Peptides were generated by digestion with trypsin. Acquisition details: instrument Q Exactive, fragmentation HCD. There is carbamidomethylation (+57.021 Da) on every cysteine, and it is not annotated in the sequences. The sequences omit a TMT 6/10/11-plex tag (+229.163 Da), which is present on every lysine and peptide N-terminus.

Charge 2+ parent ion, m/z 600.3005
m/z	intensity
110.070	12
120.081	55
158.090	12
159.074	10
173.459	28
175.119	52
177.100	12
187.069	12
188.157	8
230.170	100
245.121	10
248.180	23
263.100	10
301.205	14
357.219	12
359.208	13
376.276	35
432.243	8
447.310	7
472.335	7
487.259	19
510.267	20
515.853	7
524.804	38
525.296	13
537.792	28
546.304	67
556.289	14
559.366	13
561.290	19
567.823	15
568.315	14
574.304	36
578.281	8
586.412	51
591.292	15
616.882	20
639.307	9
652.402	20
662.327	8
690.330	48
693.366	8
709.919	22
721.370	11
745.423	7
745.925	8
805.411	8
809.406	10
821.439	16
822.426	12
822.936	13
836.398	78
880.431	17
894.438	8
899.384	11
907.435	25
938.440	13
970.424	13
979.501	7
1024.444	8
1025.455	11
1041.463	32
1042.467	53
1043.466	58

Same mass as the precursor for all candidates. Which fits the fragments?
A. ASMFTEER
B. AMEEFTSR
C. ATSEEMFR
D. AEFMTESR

AMEEFTSR, labeled B.

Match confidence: high, 99%
Ion assignments:
- 175.119: y1
- 510.267: y4
- 639.307: y5
- 899.384: y7
- 301.205: b1
- 432.243: b2
- 561.290: b3
- 690.330: b4
- 938.440: b6
- 158.090: y1-17
- 245.121: y2-17
- 591.292: precursor-18^2
- 120.081: imm. F
- 230.170: intact tag
Apparently also in the isolation window: EQSFDAADADSSKPIK, charge 4, m/z 599.83; its peaks: y1 376.276, b3 574.304, y3 586.412, b4 721.370, b5 836.398, b6 907.435